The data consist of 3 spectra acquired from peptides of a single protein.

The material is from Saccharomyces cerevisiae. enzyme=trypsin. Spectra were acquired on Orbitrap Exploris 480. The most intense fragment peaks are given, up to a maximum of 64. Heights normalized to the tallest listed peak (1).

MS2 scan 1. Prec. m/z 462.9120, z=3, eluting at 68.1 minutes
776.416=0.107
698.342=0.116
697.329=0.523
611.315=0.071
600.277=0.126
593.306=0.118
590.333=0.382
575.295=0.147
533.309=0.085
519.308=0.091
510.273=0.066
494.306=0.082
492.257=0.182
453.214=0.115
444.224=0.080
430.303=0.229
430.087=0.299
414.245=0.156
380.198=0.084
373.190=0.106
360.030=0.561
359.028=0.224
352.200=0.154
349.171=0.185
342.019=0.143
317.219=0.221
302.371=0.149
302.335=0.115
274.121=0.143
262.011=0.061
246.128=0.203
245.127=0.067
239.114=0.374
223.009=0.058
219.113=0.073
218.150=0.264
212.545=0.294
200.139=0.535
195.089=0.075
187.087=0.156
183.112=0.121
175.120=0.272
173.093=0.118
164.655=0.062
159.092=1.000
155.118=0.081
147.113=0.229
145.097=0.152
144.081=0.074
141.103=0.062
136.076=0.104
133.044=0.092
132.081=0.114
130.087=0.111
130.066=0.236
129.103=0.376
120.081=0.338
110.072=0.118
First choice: THLGTTWC[Carbamidomethyl]IVAK (confidence 0.99)
Fragment assignments: y1 = 147.113, y2 = 218.150, y3 = 317.219, y4 = 430.303, y5 = 590.333, y6 = 776.416, b2 = 239.114, b3 = 352.200, b5 = 510.273, b6 = 611.315, y1-H2O = 129.103, y1-NH3 = 130.087, y2-H2O = 200.139, y6-NH3^2 = 380.198, b5-H2O = 492.257, b6-H2O = 593.306, int. C[Carbamidomethyl]IV = 373.190, immonium H = 110.072, immonium C(cam) = 133.044, immonium W = 159.092

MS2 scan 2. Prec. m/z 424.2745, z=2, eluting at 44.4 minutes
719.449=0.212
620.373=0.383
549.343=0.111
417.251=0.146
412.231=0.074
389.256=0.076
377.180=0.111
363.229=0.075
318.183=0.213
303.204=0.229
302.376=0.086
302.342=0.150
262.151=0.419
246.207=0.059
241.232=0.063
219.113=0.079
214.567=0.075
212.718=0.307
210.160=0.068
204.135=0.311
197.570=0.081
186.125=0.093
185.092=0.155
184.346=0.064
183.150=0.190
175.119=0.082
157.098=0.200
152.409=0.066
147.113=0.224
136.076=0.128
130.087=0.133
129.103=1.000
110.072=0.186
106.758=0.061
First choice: KVAFVVGK (confidence 0.99)
Fragment assignments: y1 = 147.113, y2 = 204.135, y3 = 303.204, y5 = 549.343, y6 = 620.373, y7 = 719.449, y1-H2O = 129.103, y1-NH3 = 130.087, y2-H2O = 186.125, b2-H2O = 210.160, int. VAF = 318.183, int. VAFV = 417.251

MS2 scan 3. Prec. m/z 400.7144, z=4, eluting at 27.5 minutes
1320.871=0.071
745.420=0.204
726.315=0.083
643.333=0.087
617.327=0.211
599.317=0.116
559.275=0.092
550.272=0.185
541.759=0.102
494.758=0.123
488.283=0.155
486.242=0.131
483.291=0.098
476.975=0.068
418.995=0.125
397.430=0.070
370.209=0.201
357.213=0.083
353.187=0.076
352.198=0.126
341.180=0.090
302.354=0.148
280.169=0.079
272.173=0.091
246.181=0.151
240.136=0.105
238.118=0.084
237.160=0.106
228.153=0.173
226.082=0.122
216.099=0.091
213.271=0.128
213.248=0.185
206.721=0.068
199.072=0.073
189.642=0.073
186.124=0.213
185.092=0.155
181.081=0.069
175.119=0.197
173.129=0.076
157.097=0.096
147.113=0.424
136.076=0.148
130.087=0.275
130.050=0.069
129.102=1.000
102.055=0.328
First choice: GKPSLENEKENQVK (confidence 0.99)
Fragment assignments: y1 = 147.113, y2 = 246.181, y4 = 488.283, y5 = 617.327, y6 = 745.420, y8^2 = 494.758, y9^2 = 559.275, b2 = 186.124, b4 = 370.209, b5 = 483.291, y1-H2O = 129.102, y1-NH3 = 130.087, y3-NH3 = 357.213, y5-H2O = 599.317, y8-NH3^2 = 486.242, y9-H2O^2 = 550.272, b4-H2O = 352.198, immonium E = 102.055

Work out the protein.
Methyltransferase OMS1, mitochondrial (OMS1, Q06668).

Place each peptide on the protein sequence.
KVAFVVGK (293-300), GKPSLENEKENQVK (311-324), THLGTTWCIVAK (410-421).

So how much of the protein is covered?
Coverage by residue: 34 of 471 (7%).